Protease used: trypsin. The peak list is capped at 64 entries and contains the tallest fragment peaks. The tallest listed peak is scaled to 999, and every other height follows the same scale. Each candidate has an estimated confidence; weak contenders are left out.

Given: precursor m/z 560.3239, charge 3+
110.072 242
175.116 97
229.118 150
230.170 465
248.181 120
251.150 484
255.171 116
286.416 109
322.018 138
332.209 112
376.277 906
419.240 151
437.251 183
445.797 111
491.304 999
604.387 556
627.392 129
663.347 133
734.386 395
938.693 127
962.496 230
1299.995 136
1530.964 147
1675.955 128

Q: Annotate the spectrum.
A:
| m/z | ion |
|---|---|
| 110.072 | immonium H |
| 229.118 | internal LD |
| 230.170 | cleaved tag |
| 251.150 | b_2 |
| 332.209 | b_3-18 |
| 376.277 | y_1 |
| 419.240 | b_4-18 |
| 437.251 | b_4 |
| 491.304 | y_2 |
| 604.387 | y_3 |
| 663.347 | b_6 |
| 734.386 | b_7 |
| 962.496 | b_9 |

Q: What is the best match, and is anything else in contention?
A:
1) HLVSPEALDLLDK[+229.1629] (firm)